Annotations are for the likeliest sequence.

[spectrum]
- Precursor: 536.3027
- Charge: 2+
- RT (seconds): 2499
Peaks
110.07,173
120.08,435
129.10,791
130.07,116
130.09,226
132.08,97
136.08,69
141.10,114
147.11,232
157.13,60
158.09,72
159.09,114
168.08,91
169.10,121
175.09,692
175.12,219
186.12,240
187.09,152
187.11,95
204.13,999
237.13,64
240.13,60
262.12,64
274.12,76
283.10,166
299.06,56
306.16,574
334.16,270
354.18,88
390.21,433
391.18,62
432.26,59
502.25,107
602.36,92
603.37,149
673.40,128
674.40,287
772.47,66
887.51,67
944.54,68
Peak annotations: 158.09: a2; 168.08: b2-H2O; 175.12: y1; 283.10: b3-NH3; 602.36: y5; 673.40: y6; 772.47: y7
Proposed peptides:
1) QGNVASLVQR (0.90)
Mods: none | Calculated mass: 1070.5833 Da | Mass error: +7.1 ppm | Share of listed intensity explained: 10% | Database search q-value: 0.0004 | Neutral mass: 1070.591 Da | Residues the ladder does not order: Q1-N3, S6-Q9

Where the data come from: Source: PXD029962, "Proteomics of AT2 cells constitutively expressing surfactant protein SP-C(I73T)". Material from Mus musculus was analysed. Proteomic comparison of isolated lung alveolar type 2 cells from postnatal day 21 mice. Mice carry the surfactant protein C I73T knock-in mutation, with or without AT2-specific Emc3 deletion, and are compared with controls. The aim is to see how Emc3 loss changes the proteome altered by the mutation. Experimental condition: strain: C57BL/6J; material: isolated lung alveolar type 2 cells; genotype: wild type (WT/CreERT). The digestion used trypsin. Instrument: Q Exactive HF (fragmentation by HCD).